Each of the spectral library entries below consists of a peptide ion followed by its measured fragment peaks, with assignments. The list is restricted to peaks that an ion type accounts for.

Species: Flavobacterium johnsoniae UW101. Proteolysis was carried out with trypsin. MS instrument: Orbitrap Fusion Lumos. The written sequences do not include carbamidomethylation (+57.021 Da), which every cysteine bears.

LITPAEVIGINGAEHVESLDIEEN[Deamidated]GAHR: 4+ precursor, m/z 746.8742
1606.725 | 13.9 = y(14)
1469.674 | 19.9 = y(13)
1370.608 | 40.4 = y(12)
1241.570 | 26.3 = y(11)
1180.570 | 10.8 = y(22)(2+)
1131.037 | 27.3 = y(21)(2+)
1074.996 | 66.1 = y(20)(2+) isotope
1074.497 | 32.0 = y(20)(2+)
1065.984 | 13.4 = y(20)-NH3(2+)
1041.454 | 36.7 = y(9)
989.442 | 16.4 = y(18)(2+)
980.445 | 10.2 = y(18)-H2O(2+)
926.425 | 32.8 = y(8)
813.345 | 68.9 = y(7)
804.370 | 12.7 = y(14)(2+) isotope
803.875 | 11.1 = y(14)(2+)
684.302 | 76.9 = y(6)
666.294 | 14.4 = y(6)-H2O
567.312 | 15.9 = internal PAEVIG
555.261 | 82.1 = y(5)
510.288 | 15.0 = internal PAEVI
440.235 | 100.0 = y(4)
399.186 | 35.0 = internal TPAE
398.172 | 10.9 = y(7)-H2O(2+)
397.206 | 68.3 = internal PAEV
333.651 | 11.3 = y(6)-H2O(2+)
328.221 | 21.9 = b(3)
298.138 | 84.4 = internal PAE
278.134 | 10.8 = y(5)(2+)
270.144 | 15.6 = internal TPA
229.117 | 13.4 = internal EV
227.174 | 73.9 = b(2)
220.621 | 16.5 = y(4)(2+)
201.122 | 22.1 = internal SL
201.085 | 12.7 = internal AE
199.179 | 98.2 = a(2)
175.118 | 27.7 = y(1)
171.112 | 18.3 = internal IG
169.096 | 23.5 = internal PA
Certainty: very high